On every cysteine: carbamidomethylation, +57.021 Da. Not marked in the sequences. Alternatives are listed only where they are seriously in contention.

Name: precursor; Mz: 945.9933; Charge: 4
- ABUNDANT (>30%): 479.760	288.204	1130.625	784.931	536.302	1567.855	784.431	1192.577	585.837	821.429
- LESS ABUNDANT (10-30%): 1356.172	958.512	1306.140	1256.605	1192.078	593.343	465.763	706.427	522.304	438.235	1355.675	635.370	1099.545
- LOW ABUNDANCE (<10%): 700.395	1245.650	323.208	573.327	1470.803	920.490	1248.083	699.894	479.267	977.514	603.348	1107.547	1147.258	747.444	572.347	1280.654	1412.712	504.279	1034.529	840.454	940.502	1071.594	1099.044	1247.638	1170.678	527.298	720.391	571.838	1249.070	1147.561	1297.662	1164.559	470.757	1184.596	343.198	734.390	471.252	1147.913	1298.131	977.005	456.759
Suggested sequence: TLQHLIN[Deamidated]HIVVEGEEDEQQPPKDPLVSMVTDLR, 0.95
Modifications: deamidation on N7 | Elemental formula: C164H266N44O56S | Calculated mass: 3779.9040 Da | Intensity explained: 85% | Bond coverage: 21 of 32 | Order not shown by the fragments: T1-Q3, H4-L5, N7-H8, G13-E14, E17-Q19, P21-K22, P24-L25, T30-D31, L32-R33
Peak assignments:
| m/z | ion |
|---|---|
| 288.204 | y2 |
| 323.208 | PPK internal |
| 343.198 | b3 |
| 438.235 | PPKD internal |
| 470.757 | b8-H2O++ |
| 471.252 | b8-NH3++ |
| 479.760 | b8++ |
| 504.279 | y4 |
| 527.298 | b9-H2O++ |
| 536.302 | b9++ |
| 585.837 | b10++ |
| 593.343 | b5 |
| 603.348 | y5 |
| 635.370 | b11++ |
| 699.894 | b12++ |
| 700.395 | b12++ isotope |
| 706.427 | b6 |
| 734.390 | y6 |
| 784.431 | y14++ |
| 784.931 | y14++ isotope |
| 821.429 | y7 |
| 920.490 | y8 |
| 940.502 | b8-H2O |
| 958.512 | b8 |
| 977.005 | y17++ |
| 977.514 | y17++ isotope |
| 1034.529 | y18++ |
| 1071.594 | b9 |
| 1099.044 | y19++ |
| 1099.545 | y19++ isotope |
| 1107.547 | b19++ |
| 1130.625 | y10 |
| 1147.561 | b20-NH3++ |
| 1192.078 | y21++ |
| 1192.577 | y21++ isotope |
| 1245.650 | y11 |
| 1248.083 | y22-NH3++ |
| 1256.605 | y22++ |
| 1306.140 | y23++ |
| 1355.675 | y24++ |
| 1356.172 | y24++ isotope |
| 1470.803 | y13 |
| 1567.855 | y14 |

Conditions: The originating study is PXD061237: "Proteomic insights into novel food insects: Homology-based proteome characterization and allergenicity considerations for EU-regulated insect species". Sample details: material: dried whole insect powder. Digestion was done with trypsin. MS/MS acquired on Q Exactive HF.